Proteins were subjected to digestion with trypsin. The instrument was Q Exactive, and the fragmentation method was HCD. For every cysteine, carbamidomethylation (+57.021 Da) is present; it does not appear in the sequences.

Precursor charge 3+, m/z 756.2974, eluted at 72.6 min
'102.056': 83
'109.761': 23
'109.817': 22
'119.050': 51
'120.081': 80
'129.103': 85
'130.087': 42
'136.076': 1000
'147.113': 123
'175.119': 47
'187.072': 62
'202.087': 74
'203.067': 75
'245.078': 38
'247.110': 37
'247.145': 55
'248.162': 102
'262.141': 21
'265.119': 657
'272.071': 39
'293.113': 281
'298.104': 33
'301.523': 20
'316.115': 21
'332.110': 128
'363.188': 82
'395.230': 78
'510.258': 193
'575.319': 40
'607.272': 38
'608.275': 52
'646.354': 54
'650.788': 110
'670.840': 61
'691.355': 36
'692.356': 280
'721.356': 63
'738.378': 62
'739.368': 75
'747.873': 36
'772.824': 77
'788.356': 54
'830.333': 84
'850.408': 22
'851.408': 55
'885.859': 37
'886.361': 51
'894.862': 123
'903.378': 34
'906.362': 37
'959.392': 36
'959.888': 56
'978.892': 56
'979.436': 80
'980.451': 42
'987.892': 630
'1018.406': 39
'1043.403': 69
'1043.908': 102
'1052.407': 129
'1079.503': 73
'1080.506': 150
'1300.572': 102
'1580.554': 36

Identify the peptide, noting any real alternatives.
YEGEEDEDGPKDDYDDFTK
Assignment confidence: near certain, 99%

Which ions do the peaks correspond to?
147.113 [y1], 248.162 [y2], 395.230 [y3], 510.258 [y4], 788.356 [y6], 903.378 [y7], 1018.406 [y8], 1300.572 [y11], 650.788 [y11 2+], 772.824 [y13 2+], 830.333 [y14 2+], 894.862 [y15 2+], 959.392 [y16 2+], 987.892 [y17 2+], 1052.407 [y18 2+], 293.113 [b2], 129.103 [y1-H2O], 130.087 [y1-NH3], 607.272 [y5-H2O], 886.361 [y7-NH3], 885.859 [y15-H2O 2+], 978.892 [y17-H2O 2+], 1043.403 [y18-H2O 2+], 1043.908 [y18-NH3 2+], 265.119 [a2], 187.072 [int EG], 245.078 [int ED], 298.104 [int EGE-H2O], 316.115 [int EGE], 102.056 [immonium E], 120.081 [immonium F], 136.076 [immonium Y], 959.888 [y16 2+ 13C]

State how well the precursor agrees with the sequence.
We calculate m/z 756.2976, so the error is -0.3 ppm.